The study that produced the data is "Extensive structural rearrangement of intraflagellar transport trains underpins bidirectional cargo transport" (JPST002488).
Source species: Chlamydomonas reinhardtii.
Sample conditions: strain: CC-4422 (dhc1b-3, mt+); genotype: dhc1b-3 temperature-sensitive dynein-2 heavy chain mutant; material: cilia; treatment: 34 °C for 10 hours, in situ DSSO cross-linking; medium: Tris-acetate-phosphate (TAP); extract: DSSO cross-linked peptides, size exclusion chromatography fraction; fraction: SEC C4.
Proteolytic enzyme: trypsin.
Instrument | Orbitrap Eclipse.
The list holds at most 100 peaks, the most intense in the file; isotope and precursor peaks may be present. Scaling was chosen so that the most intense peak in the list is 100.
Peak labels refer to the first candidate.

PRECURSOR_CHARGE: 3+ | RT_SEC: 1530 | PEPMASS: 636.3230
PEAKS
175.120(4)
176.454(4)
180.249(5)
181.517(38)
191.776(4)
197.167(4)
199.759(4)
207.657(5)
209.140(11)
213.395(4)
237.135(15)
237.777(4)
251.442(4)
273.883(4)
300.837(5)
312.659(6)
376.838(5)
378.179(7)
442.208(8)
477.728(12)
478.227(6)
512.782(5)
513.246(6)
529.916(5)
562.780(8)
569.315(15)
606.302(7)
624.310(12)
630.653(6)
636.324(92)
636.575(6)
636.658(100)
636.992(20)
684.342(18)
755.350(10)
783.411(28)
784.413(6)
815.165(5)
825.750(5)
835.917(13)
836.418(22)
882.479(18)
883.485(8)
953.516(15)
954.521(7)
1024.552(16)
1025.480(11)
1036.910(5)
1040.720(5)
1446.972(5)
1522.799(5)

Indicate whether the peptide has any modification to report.
The answer is no.

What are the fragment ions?
ion	m/z
y(1) +R	175.120
y(5)	569.315
y(6) +D	684.342
y(7) +V	783.411
y(8) +V	882.479
y(9) +A	953.516
y(10) +A	1024.552
y(10)++	512.782
y(17)++	835.917
b(2) +HV	237.135
b(7)	624.310
b(7)++	312.659
b(8) +M	755.350
b(8)++	378.179
b(9)++ +Q	442.208
b(10)++ +A	477.728
b(11) +A	1025.480
b(11)++	513.246
b(12)++ +V	562.780
b(7)-H2O	606.302
a(2)	209.140
prec-NH3+++	630.653
prec+++	636.324
b(10)++ M+1	478.227
prec+++ M+1	636.658
prec+++ M+2	636.992
y(7) M+1	784.413
y(17)++ M+1	836.418
y(8) M+1	883.485
y(9) M+1	954.521

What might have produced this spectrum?
HVAATSGMQAAVVDSHLGR [confident]

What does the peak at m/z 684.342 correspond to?
m/z 684.342 is labelled y(6), which refers to the last 6 residues (DSHLGR), charge 1+.